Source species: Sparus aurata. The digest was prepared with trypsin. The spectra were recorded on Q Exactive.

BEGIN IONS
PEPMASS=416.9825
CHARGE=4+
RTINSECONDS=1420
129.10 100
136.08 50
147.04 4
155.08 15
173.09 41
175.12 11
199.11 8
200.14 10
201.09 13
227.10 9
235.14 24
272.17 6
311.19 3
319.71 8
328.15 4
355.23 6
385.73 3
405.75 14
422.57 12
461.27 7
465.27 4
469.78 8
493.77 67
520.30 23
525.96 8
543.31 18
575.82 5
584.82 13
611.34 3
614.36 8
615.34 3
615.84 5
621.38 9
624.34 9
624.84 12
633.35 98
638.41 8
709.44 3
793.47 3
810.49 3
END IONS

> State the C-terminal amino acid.
Arginine [R].

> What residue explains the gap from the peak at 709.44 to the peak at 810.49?
The observed gap, 101.05, agrees with the residue mass of threonine (T), 101.05.

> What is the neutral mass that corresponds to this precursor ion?
Subtract 1.00728 from the m/z and multiply the result by 4: 1663.901 Da.

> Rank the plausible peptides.
AEAKPETQTAPLRPR (near certain)

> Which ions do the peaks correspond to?
173.09 is a2, 175.12 is y1, 199.11 is internal PE-CO, 200.14 is internal AK, 201.09 is b2, 227.10 is internal PE, 272.17 is y2, 311.19 is y5-NH3++, 319.71 is y5++, 328.15 is internal PET, 355.23 is y6++, 405.75 is y7++, 422.57 is y11+++, 461.27 is y8-NH3++, 465.27 is y12+++, 469.78 is y8++, 520.30 is y9++, 575.82 is y10-H2O++, 584.82 is y10++, 621.38 is y5-NH3, 624.34 is y11-H2O++, 624.84 is y11-NH3++, 633.35 is y11++, 638.41 is y5, 709.44 is y6, 793.47 is y7-NH3, 810.49 is y7